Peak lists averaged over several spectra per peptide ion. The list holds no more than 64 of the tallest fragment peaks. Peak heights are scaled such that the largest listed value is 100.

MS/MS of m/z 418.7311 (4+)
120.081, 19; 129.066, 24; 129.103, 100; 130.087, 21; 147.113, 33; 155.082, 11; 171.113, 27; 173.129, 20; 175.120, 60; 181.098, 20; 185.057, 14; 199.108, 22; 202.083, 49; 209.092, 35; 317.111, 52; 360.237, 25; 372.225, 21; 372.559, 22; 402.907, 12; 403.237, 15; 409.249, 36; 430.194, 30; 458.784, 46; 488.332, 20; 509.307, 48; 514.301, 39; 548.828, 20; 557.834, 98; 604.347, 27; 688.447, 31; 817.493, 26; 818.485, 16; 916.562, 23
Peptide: NSDIQPTVESLKGKR
Reliability: 99%
Modified residues: none; Theoretical neutral mass: 1670.8951 Da; Explained intensity: 66%; Taxon: Escherichia coli
Interpreted peaks: 171.113 is int. PT-CO, 175.120 is y1+, 181.098 is int. PT-H2O, 185.057 is b2-NH3+, 199.108 is int. PT, 202.083 is b2+, 317.111 is b3+, 360.237 is y3+, 372.225 is y10+++, 372.559 is y10+++ 13C, 409.249 is y7++, 430.194 is b4+, 458.784 is y8++, 488.332 is y4+, 509.307 is y9++, 548.828 is y10-H2O++, 557.834 is y10++, 688.447 is y6+, 817.493 is y7+, 818.485 is y7+ 13C, 916.562 is y8+

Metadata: The sample was sourced from Escherichia coli. Fragmentation: HCD.